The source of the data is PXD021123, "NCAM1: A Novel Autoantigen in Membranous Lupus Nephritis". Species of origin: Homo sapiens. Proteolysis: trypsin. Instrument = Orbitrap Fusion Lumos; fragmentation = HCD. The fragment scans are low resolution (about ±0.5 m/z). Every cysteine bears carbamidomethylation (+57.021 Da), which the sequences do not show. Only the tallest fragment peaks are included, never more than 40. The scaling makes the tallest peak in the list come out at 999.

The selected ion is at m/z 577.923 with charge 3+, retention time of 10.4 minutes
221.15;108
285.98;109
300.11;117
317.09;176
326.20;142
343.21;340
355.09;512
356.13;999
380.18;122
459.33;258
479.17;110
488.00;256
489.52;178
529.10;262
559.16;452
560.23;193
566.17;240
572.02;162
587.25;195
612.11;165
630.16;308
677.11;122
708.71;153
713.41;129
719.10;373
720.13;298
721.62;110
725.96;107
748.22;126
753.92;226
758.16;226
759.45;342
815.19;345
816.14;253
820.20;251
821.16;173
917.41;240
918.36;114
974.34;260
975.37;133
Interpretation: CRPN[Deamidated]TQGPTCSEPAR (prob. 0.95)
Modifications: deamidation on N4; Monoisotopic mass: 1730.7465 Da; Bond coverage: 9 of 14; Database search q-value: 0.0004; From protein: Laminin subunit alpha-5 (LAMA5, O15230); Residues: 850-864; Measured neutral mass: 1730.747 Da; Order taken from the database: C1-R2, P3-N4, S11-E12, P13-R15
Annotation: [(300.11, "b(2)-NH3"), (317.09, "b(2)"), (343.21, "y(3)"), (459.33, "y(8)(2+)"), (488.00, "y(9)(2+)"), (529.10, "b(4)"), (559.16, "y(5)"), (560.23, "y(5) isotope"), (572.02, "p-H2O(3+)"), (587.25, "b(10)(2+)"), (612.11, "b(5)-H2O"), (630.16, "b(5)"), (708.71, "y(13)(2+)"), (719.10, "y(6)"), (758.16, "b(6)"), (815.19, "b(7)"), (820.20, "y(7)"), (917.41, "y(8)"), (918.36, "y(8) isotope"), (974.34, "y(9)"), (975.37, "y(9) isotope")]